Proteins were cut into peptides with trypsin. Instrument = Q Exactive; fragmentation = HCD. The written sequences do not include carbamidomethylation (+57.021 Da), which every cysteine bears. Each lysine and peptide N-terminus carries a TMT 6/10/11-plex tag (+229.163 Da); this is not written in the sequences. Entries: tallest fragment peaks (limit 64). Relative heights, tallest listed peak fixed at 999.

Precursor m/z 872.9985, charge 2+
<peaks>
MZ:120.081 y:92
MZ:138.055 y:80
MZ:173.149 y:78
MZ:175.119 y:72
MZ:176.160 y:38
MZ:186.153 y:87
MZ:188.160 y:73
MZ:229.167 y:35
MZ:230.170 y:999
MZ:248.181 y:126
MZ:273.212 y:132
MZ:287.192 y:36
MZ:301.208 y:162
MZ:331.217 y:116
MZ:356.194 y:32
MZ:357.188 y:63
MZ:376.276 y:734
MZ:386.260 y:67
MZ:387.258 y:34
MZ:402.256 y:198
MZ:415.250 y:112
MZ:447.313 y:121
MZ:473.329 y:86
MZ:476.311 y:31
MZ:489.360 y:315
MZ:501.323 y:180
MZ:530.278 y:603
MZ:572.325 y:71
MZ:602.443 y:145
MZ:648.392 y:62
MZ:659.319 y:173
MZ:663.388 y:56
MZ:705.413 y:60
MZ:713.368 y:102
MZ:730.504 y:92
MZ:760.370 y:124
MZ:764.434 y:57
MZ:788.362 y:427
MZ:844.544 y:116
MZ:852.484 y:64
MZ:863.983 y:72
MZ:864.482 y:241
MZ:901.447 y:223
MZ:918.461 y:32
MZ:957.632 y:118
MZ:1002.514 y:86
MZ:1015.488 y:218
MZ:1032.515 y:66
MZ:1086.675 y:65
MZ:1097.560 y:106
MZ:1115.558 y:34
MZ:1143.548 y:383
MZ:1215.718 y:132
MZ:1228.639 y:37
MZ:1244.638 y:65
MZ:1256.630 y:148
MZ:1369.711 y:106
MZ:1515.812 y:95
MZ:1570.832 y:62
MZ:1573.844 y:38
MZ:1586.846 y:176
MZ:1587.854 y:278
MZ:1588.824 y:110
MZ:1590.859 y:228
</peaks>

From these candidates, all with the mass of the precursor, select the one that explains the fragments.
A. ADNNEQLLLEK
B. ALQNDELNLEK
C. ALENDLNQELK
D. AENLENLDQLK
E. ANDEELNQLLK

E. Matches (b and y ions) = 5 for A, 3 for B, 5 for C, 5 for D and 18 for E.

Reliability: 0.99
Labelled peaks:
tag ion: 230.170
a_1: 273.212
b_1: 301.208
int LNQ: 356.194
y_1: 376.276
a_2: 387.258
b_2: 415.250
y_2: 489.360
b_3: 530.278
y_3: 602.443
b_4: 659.319
y_4: 730.504
a_5: 760.370
b_5: 788.362
y_5: 844.544
parent-H2O(2+): 863.983
parent-NH3(2+): 864.482
b_6: 901.447
y_6: 957.632
b_7: 1015.488
y_7: 1086.675
a_8: 1115.558
b_8: 1143.548
y_8: 1215.718
a_9: 1228.639
b_9: 1256.630
b_10: 1369.711